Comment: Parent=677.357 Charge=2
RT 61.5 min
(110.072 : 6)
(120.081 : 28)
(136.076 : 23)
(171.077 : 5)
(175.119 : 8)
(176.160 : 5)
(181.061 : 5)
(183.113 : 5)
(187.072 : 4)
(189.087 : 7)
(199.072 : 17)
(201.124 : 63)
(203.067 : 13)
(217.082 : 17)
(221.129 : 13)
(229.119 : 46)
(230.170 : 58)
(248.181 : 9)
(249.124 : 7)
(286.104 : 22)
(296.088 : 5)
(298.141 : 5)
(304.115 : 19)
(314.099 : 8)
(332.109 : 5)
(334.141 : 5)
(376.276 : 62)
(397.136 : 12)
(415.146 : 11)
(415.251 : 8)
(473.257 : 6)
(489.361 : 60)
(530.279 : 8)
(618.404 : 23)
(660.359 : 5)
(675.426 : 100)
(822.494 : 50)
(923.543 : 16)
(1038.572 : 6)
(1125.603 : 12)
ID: VESDTFGELK[TMT6plex] 0.99
PTMs: a TMT 6/10/11-plex tag on K10
Chemical formula: C57[13C]4H97N12[15N]O21
Calculated mass: 1352.7027 Da
Share of listed intensity explained: 85%
Bonds covered: 8 of 9
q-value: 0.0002
Taxon: Drosophila melanogaster
Precursor neutral mass: 1352.699 Da
Annotation: y1 (376.276) | y2 (489.361) | y3 (618.404) | y4 (675.426) | y5 (822.494) | y6 (923.543) | y7 (1038.572) | y8 (1125.603) | b2 (229.119) | b3-H2O (298.141) | a2 (201.124) | int. GE (187.072) | int. ES-CO (189.087) | int. ES-H2O (199.072) | int. SD (203.067) | int. ES (217.082) | int. TF-CO (221.129) | int. TF (249.124) | int. SDT-H2O (286.104) | int. SDT (304.115) | int. ESD-H2O (314.099) | int. ESD (332.109) | int. FGE (334.141) | F immonium (120.081) | tag ion (230.170)

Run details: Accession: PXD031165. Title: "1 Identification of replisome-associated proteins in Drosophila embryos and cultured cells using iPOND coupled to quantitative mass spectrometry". Biological source: Drosophila melanogaster. Experimental condition: extract: iPOND streptavidin pull-down of EdU-labelled nascent chromatin; multiplexed conditions: EdU pulse and thymidine chase replicates. Cleavage enzyme: trypsin. Peptide fragmentation: HCD.